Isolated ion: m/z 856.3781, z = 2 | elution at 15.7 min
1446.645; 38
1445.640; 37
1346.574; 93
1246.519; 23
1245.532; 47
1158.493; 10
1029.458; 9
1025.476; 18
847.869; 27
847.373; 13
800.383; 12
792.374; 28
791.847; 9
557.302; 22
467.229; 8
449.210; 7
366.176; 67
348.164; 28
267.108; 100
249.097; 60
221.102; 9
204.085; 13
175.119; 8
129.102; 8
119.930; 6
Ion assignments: y(1) = 175.119, y(5) = 557.302, y(7) = 800.383, y(9) = 1029.458, y(10) = 1158.493, y(11) = 1245.532, y(12) = 1346.574, y(13) = 1445.640, y(14)++ = 791.847, b(2) = 267.108, b(3) = 366.176, b(4) = 467.229, b(2)-H2O = 249.097, b(3)-H2O = 348.164, b(4)-H2O = 449.210, precursor-H2O++ = 847.373, precursor-NH3++ = 847.869, y(13) iso1 = 1446.645
Plausible peptides:
* EHVTSENDNEGPVER | 99%
Calculated mass: 1710.7445 Da; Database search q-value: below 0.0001

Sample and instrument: The origin of the sample is Nasonia vitripennis. The proteins had been digested by trypsin. Instrument = Q Exactive HF.